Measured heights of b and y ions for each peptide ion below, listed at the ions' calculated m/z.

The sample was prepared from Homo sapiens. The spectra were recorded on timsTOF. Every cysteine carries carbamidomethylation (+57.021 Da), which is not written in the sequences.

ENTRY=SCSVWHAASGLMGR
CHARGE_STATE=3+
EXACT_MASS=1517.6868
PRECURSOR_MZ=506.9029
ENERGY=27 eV
# Peak m/z	Rel. Int.	label
363.181	76	y3
450.229	95	y9^2+
533.286	72	y5
543.269	94	y10^2+
620.250	60	b5
620.318	57	y6
636.319	57	y12^2+
691.356	26	y7
762.393	52	y8
899.452	100	y9
//

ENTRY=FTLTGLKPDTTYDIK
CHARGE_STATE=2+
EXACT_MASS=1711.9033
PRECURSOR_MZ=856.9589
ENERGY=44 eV
# Peak m/z	Rel. Int.	label
362.207	100	b3
375.224	65	y3
463.255	41	b4
633.361	53	b6
740.383	57	y6
858.508	61	b8
952.462	73	y8
1080.557	61	y9
1250.663	40	y11
1453.721	40	b13
1464.794	26	y13
//

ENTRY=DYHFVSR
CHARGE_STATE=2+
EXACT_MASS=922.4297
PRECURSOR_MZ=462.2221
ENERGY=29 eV
# Peak m/z	Rel. Int.	label
361.219	100	y3
416.156	55	b3
508.288	88	y4
563.225	25	b4
645.347	29	y5
662.293	29	b5
//

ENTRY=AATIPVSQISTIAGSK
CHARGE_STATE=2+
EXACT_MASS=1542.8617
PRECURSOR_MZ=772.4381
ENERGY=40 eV
# Peak m/z	Rel. Int.	label
234.145	100	y2
244.129	76	b3
291.166	54	y3
357.213	76	b4
362.203	64	y4
475.287	54	y5
576.335	16	y6
663.367	94	y7
768.425	71	b8
776.451	61	y8
904.510	46	y9
991.542	18	y10
1090.610	54	y11
1187.663	56	y12
//

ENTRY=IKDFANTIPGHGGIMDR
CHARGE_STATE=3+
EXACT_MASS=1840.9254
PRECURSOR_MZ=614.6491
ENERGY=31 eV
# Peak m/z	Rel. Int.	label
357.213	35	b3
470.227	84	y9^2+
577.293	93	y11^2+
634.314	41	y12^2+
648.313	50	y6
669.833	100	y13^2+
743.367	57	y14^2+
790.409	40	b7
800.880	50	y15^2+
903.493	15	b8
939.447	44	y9
1052.531	49	y10
//